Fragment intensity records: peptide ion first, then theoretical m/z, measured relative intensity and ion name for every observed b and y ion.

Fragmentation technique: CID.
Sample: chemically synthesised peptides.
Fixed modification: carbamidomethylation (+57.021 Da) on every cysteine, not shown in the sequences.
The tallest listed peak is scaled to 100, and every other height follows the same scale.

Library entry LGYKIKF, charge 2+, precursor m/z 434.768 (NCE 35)
166.086=81 y1
171.113=28 b2
268.184=1 y4^2
288.181=44 b5^2
294.181=23 y2
334.176=12 b3
349.715=64 y5^2
352.229=56 b6^2
378.226=73 y6^2
407.265=31 y3
462.271=47 b4
535.360=41 y4
575.355=73 b5
698.424=75 y5
703.450=81 b6
755.445=100 y6

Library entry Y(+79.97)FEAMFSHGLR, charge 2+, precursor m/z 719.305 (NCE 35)
285.161=3 y5^2
288.203=5 y2
345.224=27 y3
358.696=5 y6^2
391.105=99 b2
424.216=5 y7^2
459.734=12 y8^2
482.283=36 y4
520.148=19 b3
524.256=40 y9^2
547.196=3 b8^2
569.315=92 y5
575.707=2 b9^2
591.185=58 b4
597.790=13 y10^2
632.249=1 b10^2
716.384=4 y6
847.424=96 y7
869.294=59 b6
918.461=100 y8
956.326=5 b7
1047.504=26 y9
1093.385=18 b8
1150.406=6 b9
1263.490=27 b10

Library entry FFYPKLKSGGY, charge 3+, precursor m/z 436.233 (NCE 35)
182.081=5 y1
295.144=8 b2
296.124=1 y3
312.671=3 y6^2
342.181=1 b5^2
376.719=5 y7^2
425.245=12 y8^2
458.207=1 b3
506.777=100 y9^2
511.251=4 y5
563.308=4 b10^2
580.311=67 y10^2
624.335=6 y6
752.430=1 y7
849.483=3 y8